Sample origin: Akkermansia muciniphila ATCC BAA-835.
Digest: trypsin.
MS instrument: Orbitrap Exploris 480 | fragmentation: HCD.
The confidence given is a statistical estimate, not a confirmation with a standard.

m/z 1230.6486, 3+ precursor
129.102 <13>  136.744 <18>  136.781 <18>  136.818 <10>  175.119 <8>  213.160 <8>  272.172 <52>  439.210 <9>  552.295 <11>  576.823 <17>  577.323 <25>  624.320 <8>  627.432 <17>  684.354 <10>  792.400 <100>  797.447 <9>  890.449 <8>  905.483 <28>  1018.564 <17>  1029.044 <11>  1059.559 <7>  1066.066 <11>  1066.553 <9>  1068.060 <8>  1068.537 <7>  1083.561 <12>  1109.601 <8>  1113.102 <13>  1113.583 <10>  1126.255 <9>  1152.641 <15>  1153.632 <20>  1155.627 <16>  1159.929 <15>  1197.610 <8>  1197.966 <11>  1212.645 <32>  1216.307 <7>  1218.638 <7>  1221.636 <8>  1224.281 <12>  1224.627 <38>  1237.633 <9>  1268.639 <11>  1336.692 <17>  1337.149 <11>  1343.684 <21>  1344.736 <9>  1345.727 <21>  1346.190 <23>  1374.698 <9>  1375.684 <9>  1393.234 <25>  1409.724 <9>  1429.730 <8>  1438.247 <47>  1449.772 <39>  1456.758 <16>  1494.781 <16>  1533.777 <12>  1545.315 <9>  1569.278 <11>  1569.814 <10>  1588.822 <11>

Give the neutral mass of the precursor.
The expression (m/z − 1.00728) × 3 evaluates to 3688.924 Da.

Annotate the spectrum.
792.400 (y(8)+); 1438.247 (y(27)++); 1449.772 (b(27)++); 1224.627 (precursor-H2O+++); 1212.645 (y(12)+); 905.483 (y(9)+); 1393.234 (b(26)++); 1343.684 (y(13)+); 1018.564 (y(10)+); 1336.692 (b(25)++); 1456.758 (y(14)+); 1155.627 (y(11)+); 1494.781 (y(28)++); 1159.929 (y(33)+++); 1066.066 (y(20)++); 1337.149 (y(25)-NH3++); 1029.044 (y(19)-NH3++); 1588.822 (y(30)++); 684.354 (b(7)-H2O+); 797.447 (b(8)-H2O+); 1409.724 (y(26)++); 1545.315 (y(29)++); 1237.633 (y(23)++); 1429.730 (y(27)-NH3++); 1068.060 (b(20)++); 624.320 (y(6)+); 213.160 (b(2)+); 175.119 (y(1)+)

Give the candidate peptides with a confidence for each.
VLTEASTLGKTDTLEGFKENVIMGHLIPAGTGFSR (0.99)
Further peaks fit a co-eluting peptide: LGMHLAGTSQPEESISYFDEILDPSEPDPVRKK/3 at m/z 1229.27, with 439.210 (b(4)+); 552.295 (b(5)+); 627.432 (y(5)+); 1152.641 (y(10)+)